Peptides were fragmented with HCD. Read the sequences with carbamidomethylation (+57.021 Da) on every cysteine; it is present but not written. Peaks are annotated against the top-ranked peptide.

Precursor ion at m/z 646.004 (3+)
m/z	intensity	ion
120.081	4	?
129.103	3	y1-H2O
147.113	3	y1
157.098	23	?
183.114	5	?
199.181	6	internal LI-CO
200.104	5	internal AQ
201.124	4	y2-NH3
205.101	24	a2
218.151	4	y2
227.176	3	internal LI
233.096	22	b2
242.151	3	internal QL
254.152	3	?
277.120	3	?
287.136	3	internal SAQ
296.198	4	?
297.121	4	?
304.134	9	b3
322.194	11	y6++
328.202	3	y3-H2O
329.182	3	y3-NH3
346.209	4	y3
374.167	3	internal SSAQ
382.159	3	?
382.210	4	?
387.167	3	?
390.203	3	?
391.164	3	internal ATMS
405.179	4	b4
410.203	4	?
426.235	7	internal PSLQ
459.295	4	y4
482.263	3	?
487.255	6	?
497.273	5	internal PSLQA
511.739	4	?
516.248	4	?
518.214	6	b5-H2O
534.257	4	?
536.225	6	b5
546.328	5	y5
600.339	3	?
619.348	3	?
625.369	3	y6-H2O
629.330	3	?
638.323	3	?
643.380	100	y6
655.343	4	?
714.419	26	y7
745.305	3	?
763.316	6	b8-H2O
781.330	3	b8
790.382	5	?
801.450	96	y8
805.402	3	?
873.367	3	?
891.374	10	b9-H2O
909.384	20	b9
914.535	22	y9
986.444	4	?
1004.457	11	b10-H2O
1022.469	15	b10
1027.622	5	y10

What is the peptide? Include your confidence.
* TMATMSSAQLISAPSLQAK	secure

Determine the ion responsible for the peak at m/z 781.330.
Ion: b8. m/z: 781.330. Corresponds to the first 8 residues (TMATMSSA), charge 1+.

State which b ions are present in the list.
b2, b3, b4, b5, b8, b9 and b10.

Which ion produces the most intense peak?
The annotation at m/z 643.380 is y6, which stands for the last 6 residues (PSLQAK), charge 1+.